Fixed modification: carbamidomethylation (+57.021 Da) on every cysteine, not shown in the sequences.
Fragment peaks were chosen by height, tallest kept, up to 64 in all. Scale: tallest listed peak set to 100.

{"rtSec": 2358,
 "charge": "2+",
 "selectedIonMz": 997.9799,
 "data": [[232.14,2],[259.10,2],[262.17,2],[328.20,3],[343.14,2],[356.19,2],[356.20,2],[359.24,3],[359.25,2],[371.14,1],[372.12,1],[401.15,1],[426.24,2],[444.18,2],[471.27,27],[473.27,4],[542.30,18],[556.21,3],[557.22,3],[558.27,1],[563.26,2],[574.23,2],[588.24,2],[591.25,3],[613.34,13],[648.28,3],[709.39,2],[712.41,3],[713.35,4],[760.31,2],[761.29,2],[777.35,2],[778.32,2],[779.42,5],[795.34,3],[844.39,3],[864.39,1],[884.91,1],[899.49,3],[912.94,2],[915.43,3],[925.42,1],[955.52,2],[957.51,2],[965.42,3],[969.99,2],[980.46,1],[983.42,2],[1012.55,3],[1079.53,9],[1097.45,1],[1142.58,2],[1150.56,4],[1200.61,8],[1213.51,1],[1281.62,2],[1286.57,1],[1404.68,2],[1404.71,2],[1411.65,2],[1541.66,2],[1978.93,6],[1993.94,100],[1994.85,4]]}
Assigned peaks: 232.14: y_2 | 471.27: y_5 | 542.30: y_6 | 613.34: y_7 | 712.41: y_8 | 955.52: y_10 | 1012.55: y_11 | 1200.61: y_13 | 1404.71: y_15 | 444.18: b_5 | 591.25: b_6 | 648.28: b_7 | 795.34: b_8 | 983.42: b_10 | 1097.45: b_12 | 574.23: b_6-NH3 | 778.32: b_8-NH3 | 965.42: b_10-H2O | 563.26: a_6
Proposed sequence: GNANSFGFSTGGWVAAPAAGR (prob. 0.99)
PTMs: none; Formula: C88H127N27O27; Theoretical neutral mass: 1993.9395 Da; Error: +2.9 ppm; Matched intensity: 32%; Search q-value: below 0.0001; Protein: Probable peptidoglycan D,D-transpeptidase FtsI (ftsI, B8H0A0)
Likely interfering peptide: VGAQVEEMAGGDAAYWAIR [z=2] - 359.24: y_3 | 713.35: b_7 | 779.42: y_6 | 844.39: b_8 | 915.43: b_9 | 1079.53: y_10 | 1150.56: y_11 | 1286.57: b_14

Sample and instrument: In terms of species, the sample is from Caulobacter vibrioides NA1000. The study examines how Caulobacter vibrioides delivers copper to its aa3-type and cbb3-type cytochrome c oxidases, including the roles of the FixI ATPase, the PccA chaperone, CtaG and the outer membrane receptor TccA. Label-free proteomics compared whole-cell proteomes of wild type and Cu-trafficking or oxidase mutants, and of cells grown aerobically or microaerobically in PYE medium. Conditions of this sample: strain: NA1000; material: whole cells. Proteolysis was carried out with trypsin. The peptides were measured on timsTOF Pro.